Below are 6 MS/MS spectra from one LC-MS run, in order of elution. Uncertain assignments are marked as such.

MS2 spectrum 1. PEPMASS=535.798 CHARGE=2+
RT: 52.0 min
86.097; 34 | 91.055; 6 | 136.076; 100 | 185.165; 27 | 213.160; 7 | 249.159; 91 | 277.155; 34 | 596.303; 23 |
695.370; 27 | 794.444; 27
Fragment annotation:
86.097 → imm L/I
136.076 → imm Y
185.165 → int(LV-CO)
213.160 → int(LV)
249.159 → a2
277.155 → b2
596.303 → y5
695.370 → y6
794.444 → y7
Peptide matches:
1. YLVVSYAQK | 90%
Mods: none; Order not shown by the fragments: Y1-L2, S5-K9

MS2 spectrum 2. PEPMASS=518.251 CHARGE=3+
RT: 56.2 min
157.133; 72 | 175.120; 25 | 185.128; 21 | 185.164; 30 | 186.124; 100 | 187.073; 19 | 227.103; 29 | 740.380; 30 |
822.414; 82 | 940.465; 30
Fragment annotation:
157.133 → a2
175.120 → y1
185.128 → b2
187.073 → int(AD)
227.103 → int(PE)
740.380 → y5
940.465 → y7
Peptide matches:
1. IADSPEEAHELWR | 90%
Mods: none; Order not shown by the fragments: I1-A2, D3-E6, E7-A8, H9-W12

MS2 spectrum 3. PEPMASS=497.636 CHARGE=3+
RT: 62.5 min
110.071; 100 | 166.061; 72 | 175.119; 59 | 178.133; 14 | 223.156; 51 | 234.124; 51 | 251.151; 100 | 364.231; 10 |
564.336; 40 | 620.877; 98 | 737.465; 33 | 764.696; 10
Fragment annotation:
110.071 → imm H
175.119 → y1
223.156 → a2
251.151 → b2
364.231 → b3
564.336 → y10(2+)
620.877 → y11(2+)
737.465 → y7
Peptide matches:
1. IHLAYRPGVPLVR | 90%
Mods: none; Protein match: Imidazolonepropionase (hutI, A0ACD4B7A1); Order not shown by the fragments: I1-H2, A4-R6, P7-V12

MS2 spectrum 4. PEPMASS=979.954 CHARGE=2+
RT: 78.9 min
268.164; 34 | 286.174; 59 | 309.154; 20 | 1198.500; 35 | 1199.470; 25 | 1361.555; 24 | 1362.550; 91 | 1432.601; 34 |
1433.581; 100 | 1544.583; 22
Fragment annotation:
268.164 → b3-H2O
286.174 → b3
1198.500 → y10
1361.555 → y11
1432.601 → y12
Peptide matches:
1. LATIQAYDEETSDAFER | 90%
Mods: none; Order not shown by the fragments: L1-T3, I4-Q5, D8-R17

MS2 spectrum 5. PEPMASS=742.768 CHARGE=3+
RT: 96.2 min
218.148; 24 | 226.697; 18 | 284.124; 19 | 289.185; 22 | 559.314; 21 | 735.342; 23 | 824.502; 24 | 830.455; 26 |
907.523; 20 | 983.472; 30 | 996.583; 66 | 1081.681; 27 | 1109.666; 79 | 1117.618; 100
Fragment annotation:
218.148 → y2
289.185 → y3
559.314 → y10(2+)
824.502 → b8
907.523 → b9-H2O
996.583 → b10
1109.666 → b11
1117.618 → y10
Peptide matches:
1. IRGEIAALTALPKDELFVAAK | 90%
Mods: none; Protein match: Pyridoxal 5'-phosphate synthase subunit PdxS (pdxS, A0AAD3X558); Order not shown by the fragments: I1-L8, T9-A10, P12-V18, A20-K21

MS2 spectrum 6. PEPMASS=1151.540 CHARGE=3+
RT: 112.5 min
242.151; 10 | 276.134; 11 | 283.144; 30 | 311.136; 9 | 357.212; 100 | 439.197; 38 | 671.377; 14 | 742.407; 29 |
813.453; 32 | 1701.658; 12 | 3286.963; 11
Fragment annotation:
242.151 → y2-H2O
276.134 → int(FQ)
283.144 → a2
311.136 → b2
357.212 → y3
439.197 → b3
671.377 → y6
742.407 → y7
813.453 → y8
Peptide matches:
1. YFQLYDEAALAHDVSAESEEEELAAKGEPQL | 60%

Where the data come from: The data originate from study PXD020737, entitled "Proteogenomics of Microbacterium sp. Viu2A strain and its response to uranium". Material from Microbacterium sp. was analysed. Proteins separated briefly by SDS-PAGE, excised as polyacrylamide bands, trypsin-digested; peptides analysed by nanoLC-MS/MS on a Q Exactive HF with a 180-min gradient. Sample details: strain: Viu2A. The digest was prepared with trypsin. Data acquired on Q Exactive HF.